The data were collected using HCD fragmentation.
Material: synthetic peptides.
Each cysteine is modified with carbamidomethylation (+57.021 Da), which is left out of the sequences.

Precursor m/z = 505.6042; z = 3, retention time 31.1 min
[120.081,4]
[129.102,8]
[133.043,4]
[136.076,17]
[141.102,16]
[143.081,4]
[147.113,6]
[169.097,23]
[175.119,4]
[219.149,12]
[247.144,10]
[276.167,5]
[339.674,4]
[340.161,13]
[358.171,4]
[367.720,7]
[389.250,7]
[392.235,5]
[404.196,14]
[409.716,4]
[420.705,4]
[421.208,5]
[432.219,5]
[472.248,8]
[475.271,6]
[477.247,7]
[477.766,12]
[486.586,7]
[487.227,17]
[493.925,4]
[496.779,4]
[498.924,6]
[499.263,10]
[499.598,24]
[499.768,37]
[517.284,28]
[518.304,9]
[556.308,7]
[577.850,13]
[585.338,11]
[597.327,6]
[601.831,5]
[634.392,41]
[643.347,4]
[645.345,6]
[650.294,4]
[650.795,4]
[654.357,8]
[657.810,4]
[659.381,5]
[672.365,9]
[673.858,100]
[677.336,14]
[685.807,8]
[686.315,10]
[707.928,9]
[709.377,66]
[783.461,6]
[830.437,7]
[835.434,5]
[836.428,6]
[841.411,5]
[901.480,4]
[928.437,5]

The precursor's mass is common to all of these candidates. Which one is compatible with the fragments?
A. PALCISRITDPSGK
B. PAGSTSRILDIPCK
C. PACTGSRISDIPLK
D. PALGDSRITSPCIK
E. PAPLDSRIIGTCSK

B
b and y ions that find a matching peak: 4 for A, 10 for B, 4 for C, 6 for D and 4 for E.

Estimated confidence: 0.99
Peak assignments:
673.858: y12^2+
709.377: y13^2+
499.768: b10^2+
517.284: y4
499.598: p-H2O^3+
169.097: b2
141.102: a2
404.196: y3
129.102: y1-H2O
556.308: b11^2+
645.345: y11^2+
147.113: y1
601.831: y10^2+
432.219: int(STSR)
133.043: Imm-C(cam)